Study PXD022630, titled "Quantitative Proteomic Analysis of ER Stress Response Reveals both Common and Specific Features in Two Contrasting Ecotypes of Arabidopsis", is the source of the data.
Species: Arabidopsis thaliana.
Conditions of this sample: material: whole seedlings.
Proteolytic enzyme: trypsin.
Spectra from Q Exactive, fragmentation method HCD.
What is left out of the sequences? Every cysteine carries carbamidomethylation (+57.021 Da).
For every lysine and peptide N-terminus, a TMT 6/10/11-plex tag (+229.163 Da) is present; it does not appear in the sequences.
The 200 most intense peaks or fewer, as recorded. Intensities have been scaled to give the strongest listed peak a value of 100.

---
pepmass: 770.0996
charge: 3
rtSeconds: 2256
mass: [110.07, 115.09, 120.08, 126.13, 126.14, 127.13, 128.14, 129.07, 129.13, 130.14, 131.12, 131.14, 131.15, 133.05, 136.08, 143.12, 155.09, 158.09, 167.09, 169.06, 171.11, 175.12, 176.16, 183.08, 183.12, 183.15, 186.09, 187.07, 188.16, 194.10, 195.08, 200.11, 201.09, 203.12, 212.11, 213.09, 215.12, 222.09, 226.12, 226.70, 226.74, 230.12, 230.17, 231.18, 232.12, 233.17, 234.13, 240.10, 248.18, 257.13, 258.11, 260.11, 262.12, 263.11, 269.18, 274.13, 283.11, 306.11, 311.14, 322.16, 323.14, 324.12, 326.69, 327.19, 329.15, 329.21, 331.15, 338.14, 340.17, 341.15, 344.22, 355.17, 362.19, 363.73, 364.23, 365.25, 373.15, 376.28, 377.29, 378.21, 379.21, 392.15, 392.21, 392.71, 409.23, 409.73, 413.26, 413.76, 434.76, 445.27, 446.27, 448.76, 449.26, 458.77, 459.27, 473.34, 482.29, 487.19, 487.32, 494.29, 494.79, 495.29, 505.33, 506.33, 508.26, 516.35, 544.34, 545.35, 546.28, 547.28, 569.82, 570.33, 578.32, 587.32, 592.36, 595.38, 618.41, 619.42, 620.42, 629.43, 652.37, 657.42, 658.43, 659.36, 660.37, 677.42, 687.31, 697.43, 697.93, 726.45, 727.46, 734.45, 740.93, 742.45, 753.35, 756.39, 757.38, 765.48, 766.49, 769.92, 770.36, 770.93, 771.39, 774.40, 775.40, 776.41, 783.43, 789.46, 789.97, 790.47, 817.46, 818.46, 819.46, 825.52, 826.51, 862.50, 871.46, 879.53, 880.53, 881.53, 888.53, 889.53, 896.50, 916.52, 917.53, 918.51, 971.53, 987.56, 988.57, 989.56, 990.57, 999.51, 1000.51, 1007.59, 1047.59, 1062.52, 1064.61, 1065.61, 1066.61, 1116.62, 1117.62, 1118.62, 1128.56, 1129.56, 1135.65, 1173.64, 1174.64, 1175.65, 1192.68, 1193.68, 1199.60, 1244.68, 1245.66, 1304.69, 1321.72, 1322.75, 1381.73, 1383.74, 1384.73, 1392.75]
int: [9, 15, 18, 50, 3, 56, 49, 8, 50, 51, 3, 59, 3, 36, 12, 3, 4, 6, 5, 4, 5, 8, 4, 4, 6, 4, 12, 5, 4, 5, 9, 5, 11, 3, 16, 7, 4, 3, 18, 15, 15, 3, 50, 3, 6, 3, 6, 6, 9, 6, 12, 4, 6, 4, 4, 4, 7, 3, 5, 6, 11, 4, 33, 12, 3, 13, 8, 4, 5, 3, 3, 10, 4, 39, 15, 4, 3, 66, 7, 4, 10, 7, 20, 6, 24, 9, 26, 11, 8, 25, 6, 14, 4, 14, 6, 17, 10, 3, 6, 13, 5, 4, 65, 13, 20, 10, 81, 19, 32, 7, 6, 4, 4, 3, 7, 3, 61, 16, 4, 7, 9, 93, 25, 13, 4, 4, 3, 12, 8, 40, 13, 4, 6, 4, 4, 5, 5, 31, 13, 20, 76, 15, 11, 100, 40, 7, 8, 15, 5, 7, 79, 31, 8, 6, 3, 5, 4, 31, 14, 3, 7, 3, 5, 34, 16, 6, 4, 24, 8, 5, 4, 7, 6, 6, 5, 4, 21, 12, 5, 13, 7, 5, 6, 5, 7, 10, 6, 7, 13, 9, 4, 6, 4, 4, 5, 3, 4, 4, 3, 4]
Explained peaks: y1 +K = 376.28; y2 +E = 505.33; y3 +L = 618.41; y4 +F = 765.48; y5 +N = 879.53; y6 +Q = 1007.59; y7 +G = 1064.61; y8 +A = 1135.65; y9 +G = 1192.68; y10 +E = 1321.72; y11 +A = 1392.75; b3 +GSA = 445.27; b4 +V = 544.34; b5 +I = 657.42; b6 +C = 817.46; b7 +V = 916.52; b8 +A = 987.56; b9 +E = 1116.62; b10 +G = 1173.64; b11 +A = 1244.68; y2-H2O = 487.32; y5-NH3 = 862.50; y7-NH3 = 1047.59; y9-NH3 = 1175.65; y10-NH3 = 1304.69; a4 = 516.35; a5 = 629.43; a6 = 789.46; a7 = 888.53; internal-GA = 129.07; internal-AV-CO = 143.12; internal-GQ-CO = 158.09; internal-EG-H2O = 169.06; internal-AV = 171.11; internal-AE-H2O = 183.08; internal-GQ = 186.09; internal-EG = 187.07; internal-AE = 201.09; internal-CV-CO = 232.12; internal-NF-CO = 234.13; internal-AEG-H2O = 240.10; internal-AGQ = 257.13; internal-AEG = 258.11; internal-CV = 260.11; internal-NF = 262.12; internal-IC = 274.13; internal-AEGA = 329.15; internal-CVA = 331.15; Imm-F = 120.08; Imm-C(cam) = 133.05; tag ion = 230.17; tag reporter = 126.13; tag reporter = 127.13; tag reporter = 128.14; tag reporter = 129.13; tag reporter = 130.14; tag reporter = 131.14; tag reporter = 131.15; tag ion M+1 = 231.18; y1 M+1 = 377.29; b3 M+1 = 446.27; y2 M+1 = 506.33; b4 M+1 = 545.35; y3 M+1 = 619.42; y3 M+2 = 620.42; b5 M+1 = 658.43; y4 M+1 = 766.49; a6 M+1 = 790.47; b6 M+1 = 818.46; b6 M+2 = 819.46; y5 M+1 = 880.53; y5 M+2 = 881.53; a7 M+1 = 889.53; b7 M+1 = 917.53; b8 M+1 = 988.57; b8 M+2 = 989.56; b8 M+3 = 990.57; y7 M+1 = 1065.61; y7 M+2 = 1066.61; b9 M+1 = 1117.62; b9 M+2 = 1118.62; b10 M+1 = 1174.64; y9 M+1 = 1193.68
Call: GSAVICVAEGAGQNFLEK
ID confidence: secure
Molecular formula: C95[13C]8H168N24[15N]2O31S
Neutral mass: 2307.277 Da
Order not fixed by the main ion series: G1-A3